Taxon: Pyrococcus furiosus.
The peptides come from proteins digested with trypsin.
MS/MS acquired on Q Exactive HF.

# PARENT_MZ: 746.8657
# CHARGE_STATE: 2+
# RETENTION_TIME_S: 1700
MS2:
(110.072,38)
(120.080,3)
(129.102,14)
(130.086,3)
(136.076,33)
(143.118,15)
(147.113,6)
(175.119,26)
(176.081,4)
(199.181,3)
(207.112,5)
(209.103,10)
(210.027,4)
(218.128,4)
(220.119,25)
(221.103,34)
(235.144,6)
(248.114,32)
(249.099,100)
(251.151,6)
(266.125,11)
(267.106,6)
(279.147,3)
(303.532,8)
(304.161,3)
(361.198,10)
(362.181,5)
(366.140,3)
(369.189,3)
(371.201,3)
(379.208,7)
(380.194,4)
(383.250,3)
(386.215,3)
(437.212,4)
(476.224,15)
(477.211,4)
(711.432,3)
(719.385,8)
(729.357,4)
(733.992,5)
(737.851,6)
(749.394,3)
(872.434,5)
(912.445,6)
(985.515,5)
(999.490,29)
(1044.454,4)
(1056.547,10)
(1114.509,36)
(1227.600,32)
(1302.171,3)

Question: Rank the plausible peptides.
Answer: QHLDSYNAFIER
Confidence in the match: 99%

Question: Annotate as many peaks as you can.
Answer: [(175.119, "y1"), (304.161, "y2"), (749.394, "y6"), (999.490, "y8"), (1114.509, "y9"), (1227.600, "y10"), (266.125, "b2"), (379.208, "b3"), (248.114, "b2-H2O"), (249.099, "b2-NH3"), (361.198, "b3-H2O"), (362.181, "b3-NH3"), (476.224, "b4-H2O"), (477.211, "b4-NH3"), (737.851, "precursor-H2O²⁺"), (251.151, "internal HL"), (110.072, "Imm-H"), (120.080, "Imm-F"), (136.076, "Imm-Y")]

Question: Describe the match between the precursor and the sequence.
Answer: The m/z should be 746.8626 in theory, so the error is +4.2 ppm.

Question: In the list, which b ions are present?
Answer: b2 and b3.

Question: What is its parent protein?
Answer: DNA-directed RNA polymerase subunit beta (PF1564, Q8U0M3), residues 30 to 41.